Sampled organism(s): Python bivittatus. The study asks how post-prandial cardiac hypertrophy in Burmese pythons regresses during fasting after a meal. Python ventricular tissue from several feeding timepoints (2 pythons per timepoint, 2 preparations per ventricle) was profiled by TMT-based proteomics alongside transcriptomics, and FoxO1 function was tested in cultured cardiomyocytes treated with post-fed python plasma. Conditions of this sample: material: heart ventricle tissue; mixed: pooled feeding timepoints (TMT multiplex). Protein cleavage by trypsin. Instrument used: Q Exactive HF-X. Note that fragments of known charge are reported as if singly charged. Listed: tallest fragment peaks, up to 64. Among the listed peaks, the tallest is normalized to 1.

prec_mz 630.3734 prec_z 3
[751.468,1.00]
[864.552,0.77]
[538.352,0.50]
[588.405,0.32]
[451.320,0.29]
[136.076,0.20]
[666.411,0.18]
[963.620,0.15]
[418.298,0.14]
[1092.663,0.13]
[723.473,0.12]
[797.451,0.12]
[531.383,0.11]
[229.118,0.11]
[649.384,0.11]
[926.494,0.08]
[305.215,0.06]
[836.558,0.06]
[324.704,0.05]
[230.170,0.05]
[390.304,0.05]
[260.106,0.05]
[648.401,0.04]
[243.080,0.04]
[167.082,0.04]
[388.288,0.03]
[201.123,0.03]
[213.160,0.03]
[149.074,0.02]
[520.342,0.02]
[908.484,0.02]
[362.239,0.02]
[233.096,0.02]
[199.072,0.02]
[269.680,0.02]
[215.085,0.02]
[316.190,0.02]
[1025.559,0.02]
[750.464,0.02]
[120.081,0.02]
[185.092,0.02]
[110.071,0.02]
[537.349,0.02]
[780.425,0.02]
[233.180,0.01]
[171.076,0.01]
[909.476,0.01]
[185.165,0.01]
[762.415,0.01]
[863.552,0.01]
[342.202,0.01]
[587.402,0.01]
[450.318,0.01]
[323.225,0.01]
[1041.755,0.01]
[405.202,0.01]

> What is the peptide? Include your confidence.
(tmtpro)-ILGYIVEMQSK(tmtpro)
Probability correct: 0.99

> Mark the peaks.
136.076 Imm-Y, 185.165 internal IV-CO, 201.123 internal VE-CO, 213.160 internal IV, 229.118 internal VE, 260.106 internal MQ, 269.680 y2++, 305.215 whole tag, 324.704 y3-H2O++, 342.202 internal IVE, 390.304 a1, 418.298 b1, 451.320 y1, 520.342 y2-H2O, 531.383 b2, 538.352 y2, 588.405 b3, 648.401 y3-H2O, 649.384 y3-NH3, 666.411 y3, 723.473 a4, 751.468 b4, 780.425 y4-NH3, 797.451 y4, 836.558 a5, 864.552 b5, 908.484 y5-H2O, 926.494 y5, 963.620 b6, 1025.559 y6, 1092.663 b7

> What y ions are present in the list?
y1, y2, y3, y4, y5 and y6.

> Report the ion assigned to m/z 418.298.
At m/z 418.298 the ion is b1, which denotes the first residue (I), charge 1+.